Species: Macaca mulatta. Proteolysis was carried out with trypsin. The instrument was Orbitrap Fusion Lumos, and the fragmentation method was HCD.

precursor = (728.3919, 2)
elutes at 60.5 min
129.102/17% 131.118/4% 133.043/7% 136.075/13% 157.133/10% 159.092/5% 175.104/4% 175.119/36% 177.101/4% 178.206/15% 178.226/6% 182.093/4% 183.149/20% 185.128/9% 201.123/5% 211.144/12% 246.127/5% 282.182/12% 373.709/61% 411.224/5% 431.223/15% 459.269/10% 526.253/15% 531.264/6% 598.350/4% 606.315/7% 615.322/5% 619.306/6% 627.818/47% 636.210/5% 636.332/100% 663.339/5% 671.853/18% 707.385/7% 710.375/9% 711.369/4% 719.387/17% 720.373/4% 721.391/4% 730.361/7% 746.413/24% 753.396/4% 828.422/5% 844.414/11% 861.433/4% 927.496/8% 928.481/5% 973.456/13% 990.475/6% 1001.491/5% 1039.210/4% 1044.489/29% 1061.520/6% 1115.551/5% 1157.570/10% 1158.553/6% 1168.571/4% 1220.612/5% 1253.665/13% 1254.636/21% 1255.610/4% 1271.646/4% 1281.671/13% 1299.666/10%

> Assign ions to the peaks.
175.119,y1
459.269,y4
746.413,y6
373.709,y6 2+
861.433,y7
431.223,y7 2+
990.475,y8
1061.520,y9
531.264,y9 2+
1271.646,y11
636.332,y11 2+
671.853,y12 2+
185.128,b2
282.182,b3
710.375,b7
1168.571,b11
1281.671,b12
598.350,y5-NH3
844.414,y7-NH3
973.456,y8-NH3
1044.489,y9-NH3
1157.570,y10-NH3
1254.636,y11-NH3
627.818,y11-NH3 2+
663.339,y12-NH3 2+
157.133,a2
1253.665,a12
719.387,precursor-H2O 2+
183.149,int. PL-CO
211.144,int. PL
411.224,int. PLAE
526.253,int. PLAED

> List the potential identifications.
LAPLAEDMRGNLR (prob. 0.99)

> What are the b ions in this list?
b2, b3, b7, b11 and b12.

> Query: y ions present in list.
y1, y4, y6, y7, y8, y9, y11 and y12.